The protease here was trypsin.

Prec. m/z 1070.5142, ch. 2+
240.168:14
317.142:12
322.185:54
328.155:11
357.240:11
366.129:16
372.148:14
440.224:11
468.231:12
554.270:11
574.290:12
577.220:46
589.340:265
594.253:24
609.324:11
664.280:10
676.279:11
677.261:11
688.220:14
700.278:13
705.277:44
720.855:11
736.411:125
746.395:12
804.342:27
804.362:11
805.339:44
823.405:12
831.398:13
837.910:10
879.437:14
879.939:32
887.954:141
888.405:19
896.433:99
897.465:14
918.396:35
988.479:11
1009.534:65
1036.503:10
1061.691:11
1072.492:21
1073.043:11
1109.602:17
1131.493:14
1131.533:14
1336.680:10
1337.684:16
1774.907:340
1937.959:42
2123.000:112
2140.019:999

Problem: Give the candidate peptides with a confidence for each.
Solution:
  SDYPNQVNNVLC[Carbamidomethyl]FPGLFR	0.99

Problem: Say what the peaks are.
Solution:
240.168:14 [?]
317.142:12 [?]
322.185:54 [y2]
328.155:11 [?]
357.240:11 [?]
366.129:16 [b3]
372.148:14 [?]
440.224:11 [?]
468.231:12 [?]
554.270:11 [?]
574.290:12 [?]
577.220:46 [b5]
589.340:265 [y5]
594.253:24 [?]
609.324:11 [?]
664.280:10 [?]
676.279:11 [?]
677.261:11 [?]
688.220:14 [?]
700.278:13 [?]
705.277:44 [b6]
720.855:11 [?]
736.411:125 [y6]
746.395:12 [?]
804.342:27 [?]
804.362:11 [b7]
805.339:44 [?]
823.405:12 [?]
831.398:13 [?]
837.910:10 [?]
879.437:14 [y15-NH3^2+]
879.939:32 [?]
887.954:141 [y15^2+]
888.405:19 [?]
896.433:99 [y7]
897.465:14 [?]
918.396:35 [b8]
988.479:11 [?]
1009.534:65 [y8]
1036.503:10 [?]
1061.691:11 [?]
1072.492:21 [?]
1073.043:11 [?]
1109.602:17 [?]
1131.493:14 [b10]
1131.533:14 [?]
1336.680:10 [y11]
1337.684:16 [y11 13C]
1774.907:340 [y15]
1937.959:42 [y16]
2123.000:112 [?]
2140.019:999 [precursor]

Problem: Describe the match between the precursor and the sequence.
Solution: Theory gives m/z 1070.5177; the error is then -3.2 ppm.